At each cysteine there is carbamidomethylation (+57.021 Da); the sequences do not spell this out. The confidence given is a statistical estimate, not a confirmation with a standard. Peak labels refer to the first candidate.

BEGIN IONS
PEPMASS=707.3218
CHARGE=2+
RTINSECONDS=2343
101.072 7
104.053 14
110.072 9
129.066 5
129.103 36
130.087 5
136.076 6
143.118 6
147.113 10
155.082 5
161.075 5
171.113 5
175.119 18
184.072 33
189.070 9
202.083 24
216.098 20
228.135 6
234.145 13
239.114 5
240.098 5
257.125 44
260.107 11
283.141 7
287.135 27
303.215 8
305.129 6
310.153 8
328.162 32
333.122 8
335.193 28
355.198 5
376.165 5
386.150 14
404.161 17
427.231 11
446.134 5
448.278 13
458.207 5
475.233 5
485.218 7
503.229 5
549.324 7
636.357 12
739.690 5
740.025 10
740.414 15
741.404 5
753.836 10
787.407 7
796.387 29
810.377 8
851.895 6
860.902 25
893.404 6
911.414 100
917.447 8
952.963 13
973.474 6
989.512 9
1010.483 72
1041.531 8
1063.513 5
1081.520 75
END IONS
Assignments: 147.113 y1 +K, 234.145 y2 +S, 335.193 y3 +T, 448.278 y4 +L, 549.324 y5 +T, 636.357 y6 +S, 796.387 y7 +C, 911.414 y8 +D, 1010.483 y9 +V, 1081.520 y10 +A, 202.083 b3 +GSG, 333.122 b4 +M, 404.161 b5 +A, 503.229 b6 +V, 129.103 y1-H2O, 130.087 y1-NH3, 893.404 y8-H2O, 1063.513 y10-H2O, 184.072 b3-H2O, 386.150 b5-H2O, 485.218 b6-H2O, 305.129 a4, 376.165 a5, 475.233 a6, 143.118 internal AV-CO, 161.075 internal GM-CO, 171.113 internal AV, 189.070 internal GM, 260.107 internal GMA, 104.053 imm M
Proposed sequence: GSGMAVDCSTLTSK, secure, 99%
Theoretical neutral mass: 1412.6276 Da
Precursor mass error: +1.0 ppm
Share of listed intensity explained: 61%
Bond coverage: 11 of 13
Protein: Tumor-associated calcium signal transducer 2 (TACSTD2, P09758)
Residues: 59-72
Species: Homo sapiens
Residues the ladder does not order: G1-G3

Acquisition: Sample source (organism): Homo sapiens. Conditions of this sample: material: bladder tissue; method: LC-MS/MS, Q Exactive HF. Which fragmentation method? HCD.